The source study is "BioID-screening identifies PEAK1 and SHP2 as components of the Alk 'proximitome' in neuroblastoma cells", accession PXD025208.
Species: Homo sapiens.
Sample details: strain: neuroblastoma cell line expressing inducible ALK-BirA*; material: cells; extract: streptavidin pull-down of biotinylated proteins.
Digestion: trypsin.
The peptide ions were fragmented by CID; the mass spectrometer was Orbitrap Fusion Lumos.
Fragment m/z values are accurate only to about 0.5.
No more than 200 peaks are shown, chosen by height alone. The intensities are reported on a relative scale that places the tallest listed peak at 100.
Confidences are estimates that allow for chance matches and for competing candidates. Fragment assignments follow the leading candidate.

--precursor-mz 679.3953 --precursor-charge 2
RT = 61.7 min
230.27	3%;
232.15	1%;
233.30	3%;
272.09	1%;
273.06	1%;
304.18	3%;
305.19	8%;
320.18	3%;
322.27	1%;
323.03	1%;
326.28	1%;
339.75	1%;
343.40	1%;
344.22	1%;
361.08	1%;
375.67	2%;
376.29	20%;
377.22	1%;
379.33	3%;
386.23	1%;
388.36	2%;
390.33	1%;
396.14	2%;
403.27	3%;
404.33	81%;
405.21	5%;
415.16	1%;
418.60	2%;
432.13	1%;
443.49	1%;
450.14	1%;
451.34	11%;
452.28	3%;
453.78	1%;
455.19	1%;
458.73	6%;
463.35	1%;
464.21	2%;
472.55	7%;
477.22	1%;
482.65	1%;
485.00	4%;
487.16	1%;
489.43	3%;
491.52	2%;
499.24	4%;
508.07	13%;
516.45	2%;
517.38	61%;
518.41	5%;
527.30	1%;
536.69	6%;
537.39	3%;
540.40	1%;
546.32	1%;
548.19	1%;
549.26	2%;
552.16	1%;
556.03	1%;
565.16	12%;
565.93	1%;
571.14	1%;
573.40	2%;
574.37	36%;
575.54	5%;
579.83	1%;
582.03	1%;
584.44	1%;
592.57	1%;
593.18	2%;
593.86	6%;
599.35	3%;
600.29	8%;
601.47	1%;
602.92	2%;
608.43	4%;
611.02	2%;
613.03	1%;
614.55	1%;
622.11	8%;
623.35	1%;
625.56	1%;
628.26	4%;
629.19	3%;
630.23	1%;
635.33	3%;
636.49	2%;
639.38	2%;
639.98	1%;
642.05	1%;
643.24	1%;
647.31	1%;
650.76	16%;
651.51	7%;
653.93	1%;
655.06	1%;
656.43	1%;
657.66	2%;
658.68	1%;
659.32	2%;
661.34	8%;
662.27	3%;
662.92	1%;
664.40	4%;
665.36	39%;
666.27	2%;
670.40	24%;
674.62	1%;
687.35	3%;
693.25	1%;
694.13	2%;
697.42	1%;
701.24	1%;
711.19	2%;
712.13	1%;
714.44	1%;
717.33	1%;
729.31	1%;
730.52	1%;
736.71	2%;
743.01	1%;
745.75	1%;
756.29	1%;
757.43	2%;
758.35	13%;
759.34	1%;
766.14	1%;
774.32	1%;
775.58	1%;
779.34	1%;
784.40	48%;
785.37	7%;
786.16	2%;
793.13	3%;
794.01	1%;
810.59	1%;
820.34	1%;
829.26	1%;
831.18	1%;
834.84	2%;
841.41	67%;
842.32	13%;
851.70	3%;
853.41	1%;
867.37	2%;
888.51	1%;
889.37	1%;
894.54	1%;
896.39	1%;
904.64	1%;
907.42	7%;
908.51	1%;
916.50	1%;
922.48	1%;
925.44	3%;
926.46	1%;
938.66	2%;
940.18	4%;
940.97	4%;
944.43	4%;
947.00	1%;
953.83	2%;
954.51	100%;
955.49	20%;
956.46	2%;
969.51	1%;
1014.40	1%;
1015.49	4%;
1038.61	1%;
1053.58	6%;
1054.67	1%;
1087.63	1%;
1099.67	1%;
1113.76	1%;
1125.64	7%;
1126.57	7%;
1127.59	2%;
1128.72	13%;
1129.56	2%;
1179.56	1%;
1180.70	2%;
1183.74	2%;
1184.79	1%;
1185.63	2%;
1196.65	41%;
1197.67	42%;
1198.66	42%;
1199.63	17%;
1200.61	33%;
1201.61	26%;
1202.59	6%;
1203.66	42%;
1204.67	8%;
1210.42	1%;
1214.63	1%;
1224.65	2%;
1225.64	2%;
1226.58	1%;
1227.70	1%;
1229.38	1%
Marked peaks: y1 +K[+304.2071] at 451.34; y2 +C[+45.9877] at 600.29; y3 +S at 687.35; y4 +P at 784.40; y5 +G at 841.41; y6 +L at 954.51; b1 +[+304.2071]-V at 404.33; b2 +L at 517.38; b3 +G at 574.37; b5 +PS at 758.35; b6 +C[+45.9877] at 907.42; a1 at 376.29; a2 at 489.43; parent-H2O^2+ at 670.40; b1 M+1 at 405.21; y1 M+1 at 452.28; b2 M+1 at 518.41; b3 M+1 at 575.54; y2 M+1 at 601.47; b5 M+1 at 759.34; y4 M+1 at 785.37; y5 M+1 at 842.32; b6 M+1 at 908.51; y6 M+1 at 955.49
Likeliest peptide: [+304.2071]-VLGPSC[+45.9877]K[+304.2071]
Confidence: secure
Next best: nothing close
Mods: a TMTpro tag on the N-terminus, methylthio (MMTS) blocking on C6 and a TMTpro tag on K7
Precursor mass error: +0.4 ppm
Intensity explained: 45%
Cleavages seen: 6 of 6
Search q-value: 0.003